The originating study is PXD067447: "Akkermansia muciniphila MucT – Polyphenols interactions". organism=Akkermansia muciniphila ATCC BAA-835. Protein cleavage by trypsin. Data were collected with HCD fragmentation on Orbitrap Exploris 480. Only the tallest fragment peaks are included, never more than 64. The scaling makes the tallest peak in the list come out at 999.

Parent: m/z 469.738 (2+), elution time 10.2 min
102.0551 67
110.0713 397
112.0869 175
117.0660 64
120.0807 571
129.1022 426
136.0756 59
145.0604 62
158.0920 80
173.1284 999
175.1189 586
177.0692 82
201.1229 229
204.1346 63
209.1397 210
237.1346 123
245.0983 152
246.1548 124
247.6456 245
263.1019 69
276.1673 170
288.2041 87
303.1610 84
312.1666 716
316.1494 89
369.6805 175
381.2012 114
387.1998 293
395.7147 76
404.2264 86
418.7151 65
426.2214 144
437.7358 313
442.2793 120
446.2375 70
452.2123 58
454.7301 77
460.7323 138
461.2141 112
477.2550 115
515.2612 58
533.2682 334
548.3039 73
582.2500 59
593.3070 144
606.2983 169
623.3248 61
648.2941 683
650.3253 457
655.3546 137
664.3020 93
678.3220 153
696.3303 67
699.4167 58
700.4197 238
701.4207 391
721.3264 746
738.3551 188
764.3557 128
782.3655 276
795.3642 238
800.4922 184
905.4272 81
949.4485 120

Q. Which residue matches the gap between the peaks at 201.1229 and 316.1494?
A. The distance between the peaks is 115.0265, which fits the residue mass of aspartate (D), 115.0269.

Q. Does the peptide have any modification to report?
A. No, there is none to report.

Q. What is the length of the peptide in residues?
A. It contains 7 residues.

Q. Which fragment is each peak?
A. y1 +R (175.1189) | y4 +EYR (623.3248) | y4²⁺ (312.1666) | y5 +D (738.3551) | y5²⁺ (369.6805) | y6²⁺ +L (426.2214) | b2 +SL (201.1229) | b3 +D (316.1494) | b6 +EYR (764.3557) | y1-NH3 (158.0920) | y3-NH3 (477.2550) | y4-NH3 (606.2983) | y4-H2O²⁺ (303.1610) | y5-NH3 (721.3264) | a2 (173.1284) | precursor-H2O²⁺ (460.7323) | imm(E) (102.0551) | imm(R-NH3) (112.0869) | imm(Y) (136.0756)

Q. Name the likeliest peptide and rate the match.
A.
- SLDEYRR: 95%

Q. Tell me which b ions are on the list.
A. b2, b3 and b6.

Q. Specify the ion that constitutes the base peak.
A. The ion a2 accounts for m/z 173.1284: the first 2 residues (SL), charge 1+, minus CO.